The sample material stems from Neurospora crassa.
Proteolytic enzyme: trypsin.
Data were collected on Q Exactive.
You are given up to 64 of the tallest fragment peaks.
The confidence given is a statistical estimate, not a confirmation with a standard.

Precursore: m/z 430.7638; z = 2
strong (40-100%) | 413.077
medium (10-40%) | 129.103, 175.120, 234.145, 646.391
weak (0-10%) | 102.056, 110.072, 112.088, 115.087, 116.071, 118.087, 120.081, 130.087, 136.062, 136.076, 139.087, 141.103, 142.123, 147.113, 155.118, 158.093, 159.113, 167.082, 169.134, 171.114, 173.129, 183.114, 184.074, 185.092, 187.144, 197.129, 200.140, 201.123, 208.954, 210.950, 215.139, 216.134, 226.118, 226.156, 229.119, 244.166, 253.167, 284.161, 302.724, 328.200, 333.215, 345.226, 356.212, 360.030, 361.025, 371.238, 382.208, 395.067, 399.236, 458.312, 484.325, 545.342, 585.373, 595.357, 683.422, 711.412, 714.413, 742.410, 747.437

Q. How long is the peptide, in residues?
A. It has 8 residues.

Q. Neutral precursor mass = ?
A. 859.513 Da, which is the difference m/z − 1.00728 multiplied by 2.

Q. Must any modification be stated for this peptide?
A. No, nothing to report.

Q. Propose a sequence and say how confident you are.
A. ITTSLGLR
How sure: secure, 99%

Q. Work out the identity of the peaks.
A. immonium R-NH3 112.088 | y(1)-NH3 158.093 | y(1) 175.120 | a(2) 187.144 | b(2)-H2O 197.129 | b(2) 215.139 | y(3)-NH3 328.200 | y(3) 345.226 | y(4) 458.312 | y(5) 545.342 | y(6) 646.391 | y(7) 747.437

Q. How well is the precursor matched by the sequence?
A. Against the calculated m/z of 430.7636, the error is +0.4 ppm.

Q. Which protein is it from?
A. ATP synthase subunit d, mitochondrial (atp7, Q7SI16), residues 15 to 22.

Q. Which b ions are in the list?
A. b2.

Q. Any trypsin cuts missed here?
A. Missed cleavages: none.